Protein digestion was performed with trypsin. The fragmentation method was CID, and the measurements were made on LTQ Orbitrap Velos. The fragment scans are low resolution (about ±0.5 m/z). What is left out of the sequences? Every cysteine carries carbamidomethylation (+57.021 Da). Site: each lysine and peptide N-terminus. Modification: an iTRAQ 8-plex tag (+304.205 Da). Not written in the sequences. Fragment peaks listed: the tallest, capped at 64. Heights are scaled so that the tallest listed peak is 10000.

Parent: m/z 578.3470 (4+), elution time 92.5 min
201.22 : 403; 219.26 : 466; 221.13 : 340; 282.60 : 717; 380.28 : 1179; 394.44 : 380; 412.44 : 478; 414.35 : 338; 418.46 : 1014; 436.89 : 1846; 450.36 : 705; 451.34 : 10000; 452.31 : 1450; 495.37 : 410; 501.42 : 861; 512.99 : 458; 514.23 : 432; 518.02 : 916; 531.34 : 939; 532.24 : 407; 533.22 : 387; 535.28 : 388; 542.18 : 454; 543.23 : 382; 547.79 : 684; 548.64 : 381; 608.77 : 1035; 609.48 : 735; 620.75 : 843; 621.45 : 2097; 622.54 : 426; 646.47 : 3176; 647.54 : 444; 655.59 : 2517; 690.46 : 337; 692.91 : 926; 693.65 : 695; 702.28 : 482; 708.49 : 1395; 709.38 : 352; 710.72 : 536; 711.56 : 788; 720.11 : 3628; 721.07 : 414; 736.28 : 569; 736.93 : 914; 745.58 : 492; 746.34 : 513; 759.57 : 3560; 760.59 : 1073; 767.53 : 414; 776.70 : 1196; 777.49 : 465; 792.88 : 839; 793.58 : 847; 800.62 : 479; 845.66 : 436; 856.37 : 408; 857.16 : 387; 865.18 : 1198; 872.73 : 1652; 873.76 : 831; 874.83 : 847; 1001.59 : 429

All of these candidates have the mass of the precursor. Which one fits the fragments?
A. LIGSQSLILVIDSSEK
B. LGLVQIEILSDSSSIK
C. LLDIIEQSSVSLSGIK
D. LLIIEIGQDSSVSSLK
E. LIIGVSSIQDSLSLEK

C
Count the b and y ions that match: 4 for A, 4 for B, 14 for C, 5 for D and 6 for E.

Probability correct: 99%
Assigned peaks: 380.28 b4^2, 418.46 b1, 436.89 b5^2, 451.34 y1, 452.31 y1 13C, 501.42 b6^2, 531.34 b2, 532.24 b2 13C, 547.79 y8^2, 608.77 b8^2, 621.45 y3, 622.54 y3 13C, 646.47 b3, 647.54 b3 13C, 655.59 y10^2, 690.46 y4-H2O, 692.91 b10-H2O^2, 708.49 y4, 709.38 y4 13C, 720.11 y11^2, 745.58 b11^2, 759.57 b4, 760.59 b4 13C, 776.70 y12^2, 845.66 b13^2, 865.18 b14-H2O^2, 872.73 b5, 873.76 b5 13C, 1001.59 b6